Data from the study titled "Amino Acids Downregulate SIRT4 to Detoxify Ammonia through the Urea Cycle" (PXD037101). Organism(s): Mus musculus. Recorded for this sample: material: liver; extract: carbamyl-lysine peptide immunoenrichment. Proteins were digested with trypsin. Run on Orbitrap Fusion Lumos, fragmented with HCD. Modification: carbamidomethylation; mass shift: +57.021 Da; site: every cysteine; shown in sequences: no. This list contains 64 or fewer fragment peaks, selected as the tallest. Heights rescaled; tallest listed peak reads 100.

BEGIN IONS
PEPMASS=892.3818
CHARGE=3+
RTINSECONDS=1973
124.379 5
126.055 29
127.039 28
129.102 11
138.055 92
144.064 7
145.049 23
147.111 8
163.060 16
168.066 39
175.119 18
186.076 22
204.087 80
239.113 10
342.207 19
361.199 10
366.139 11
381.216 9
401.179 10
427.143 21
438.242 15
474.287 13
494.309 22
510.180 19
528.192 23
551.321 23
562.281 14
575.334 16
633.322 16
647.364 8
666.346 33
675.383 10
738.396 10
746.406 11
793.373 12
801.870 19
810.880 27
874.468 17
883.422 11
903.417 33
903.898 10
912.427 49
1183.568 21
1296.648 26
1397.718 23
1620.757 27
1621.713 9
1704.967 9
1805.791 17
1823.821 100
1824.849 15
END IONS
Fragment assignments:
175.12: y1
361.20: y2
474.29: y3
575.33: y4
738.40: y5
666.35: y10++
427.14: b3
510.18: b4-H2O
138.06: HexNAc fragment oxonium
144.06: HexNAc fragment oxonium
168.07: HexNAc-2H2O oxonium
186.08: HexNAc-H2O oxonium
204.09: HexNAc oxonium
366.14: HexHexNAc oxonium
528.19: Hex2HexNAc oxonium
810.88: Y0++
912.43: Y1++
1620.76: Y0
1823.82: Y1
239.11: int(HT)
Possible peptides:
1) ECHTIQN[Glycan:HexNAc2Hex4]YTLWR [0.90]
Modifications: an N-glycan of composition HexNAc2Hex4 on N7
Elemental formula: C111H171N23O51S
Monoisotopic mass: 2674.1215 Da
Precursor mass error: +0.8 ppm
Source protein: Cathepsin Z (Ctsz, Q9WUU7)
Location: 180-191
Measured neutral mass: 2674.124 Da